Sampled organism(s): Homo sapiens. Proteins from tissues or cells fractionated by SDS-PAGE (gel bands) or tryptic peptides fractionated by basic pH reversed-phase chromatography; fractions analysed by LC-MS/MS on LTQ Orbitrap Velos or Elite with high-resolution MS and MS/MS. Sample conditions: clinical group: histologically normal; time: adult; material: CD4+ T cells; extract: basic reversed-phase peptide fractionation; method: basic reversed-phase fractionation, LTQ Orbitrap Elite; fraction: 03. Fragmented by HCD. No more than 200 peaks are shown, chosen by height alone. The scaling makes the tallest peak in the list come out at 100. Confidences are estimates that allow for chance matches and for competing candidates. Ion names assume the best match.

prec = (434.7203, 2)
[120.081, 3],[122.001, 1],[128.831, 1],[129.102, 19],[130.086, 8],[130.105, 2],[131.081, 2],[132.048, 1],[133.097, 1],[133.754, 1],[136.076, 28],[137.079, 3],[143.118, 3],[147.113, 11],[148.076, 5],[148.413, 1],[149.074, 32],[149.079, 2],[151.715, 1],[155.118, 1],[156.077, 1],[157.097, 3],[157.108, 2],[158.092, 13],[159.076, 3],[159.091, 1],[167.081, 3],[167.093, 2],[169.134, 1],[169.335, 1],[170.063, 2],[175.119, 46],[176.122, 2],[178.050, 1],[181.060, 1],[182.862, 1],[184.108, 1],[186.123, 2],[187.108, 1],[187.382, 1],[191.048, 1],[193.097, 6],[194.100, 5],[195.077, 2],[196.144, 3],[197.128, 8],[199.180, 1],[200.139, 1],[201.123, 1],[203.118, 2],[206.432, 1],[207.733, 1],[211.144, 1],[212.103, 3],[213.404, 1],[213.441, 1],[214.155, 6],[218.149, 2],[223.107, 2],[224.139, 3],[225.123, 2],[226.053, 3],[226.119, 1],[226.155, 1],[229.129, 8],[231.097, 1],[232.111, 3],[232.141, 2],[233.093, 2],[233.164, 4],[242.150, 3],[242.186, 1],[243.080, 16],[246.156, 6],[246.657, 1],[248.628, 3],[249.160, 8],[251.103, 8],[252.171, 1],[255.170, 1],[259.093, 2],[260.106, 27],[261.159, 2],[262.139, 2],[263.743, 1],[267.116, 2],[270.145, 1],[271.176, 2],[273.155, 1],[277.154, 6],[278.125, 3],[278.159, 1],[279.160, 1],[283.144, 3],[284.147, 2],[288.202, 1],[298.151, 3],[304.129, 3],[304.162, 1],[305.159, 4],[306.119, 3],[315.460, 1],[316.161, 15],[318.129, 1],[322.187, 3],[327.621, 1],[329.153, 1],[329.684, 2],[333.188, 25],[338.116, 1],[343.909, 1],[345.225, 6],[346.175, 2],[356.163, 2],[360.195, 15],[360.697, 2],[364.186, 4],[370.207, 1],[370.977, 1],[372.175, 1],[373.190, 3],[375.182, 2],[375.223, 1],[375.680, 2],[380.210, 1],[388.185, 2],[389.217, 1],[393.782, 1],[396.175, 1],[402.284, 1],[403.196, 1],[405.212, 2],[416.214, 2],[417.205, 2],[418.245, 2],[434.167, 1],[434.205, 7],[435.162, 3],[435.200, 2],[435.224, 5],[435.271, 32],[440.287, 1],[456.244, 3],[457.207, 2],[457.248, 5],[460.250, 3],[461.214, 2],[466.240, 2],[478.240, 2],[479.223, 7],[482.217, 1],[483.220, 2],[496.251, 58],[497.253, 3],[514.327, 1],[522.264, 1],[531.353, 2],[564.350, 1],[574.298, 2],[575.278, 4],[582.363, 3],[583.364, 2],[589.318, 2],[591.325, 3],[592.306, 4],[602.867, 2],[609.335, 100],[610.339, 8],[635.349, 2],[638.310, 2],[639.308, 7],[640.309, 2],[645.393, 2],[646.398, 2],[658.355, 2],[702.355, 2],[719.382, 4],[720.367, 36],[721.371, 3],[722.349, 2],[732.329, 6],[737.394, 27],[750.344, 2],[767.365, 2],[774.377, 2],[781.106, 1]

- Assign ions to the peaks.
  175.119 -> y1 +R, 246.156 -> y2 +A, 333.188 -> y3 +S, 496.251 -> y4 +Y, 248.628 -> y4 2+, 609.335 -> y5 +L, 737.394 -> y6 +Q, 260.106 -> b2 +MQ, 373.190 -> b3 +L, 157.108 -> y1-H2O, 158.092 -> y1-NH3, 229.129 -> y2-NH3, 316.161 -> y3-NH3, 478.240 -> y4-H2O, 479.223 -> y4-NH3, 591.325 -> y5-H2O, 592.306 -> y5-NH3, 719.382 -> y6-H2O, 720.367 -> y6-NH3, 360.195 -> y6-H2O 2+, 243.080 -> b2-NH3, 356.163 -> b3-NH3, 232.111 -> a2, 131.081 -> SA-CO internal, 159.076 -> SA internal, 214.155 -> QL-CO internal, 223.107 -> YS-CO internal, 233.093 -> YS-H2O internal, 242.150 -> QL internal, 249.160 -> LY-CO internal, 251.103 -> YS internal, 277.154 -> LY internal, 346.175 -> LYS-H2O internal, 364.186 -> LYS internal, 405.212 -> QLY internal, 435.224 -> LYSA internal, 136.076 -> immonium Y, 137.079 -> immonium Y isotope, 176.122 -> y1 isotope, 278.159 -> LY internal isotope, 360.697 -> y6-H2O 2+ isotope, 497.253 -> y4 isotope, 610.339 -> y5 isotope, 721.371 -> y6-NH3 isotope

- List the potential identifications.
  * MQLYSAR (high)

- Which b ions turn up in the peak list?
  b2 and b3.

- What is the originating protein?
  Small ribosomal subunit protein uS19 (RPS15, P62841), residues 34 to 40.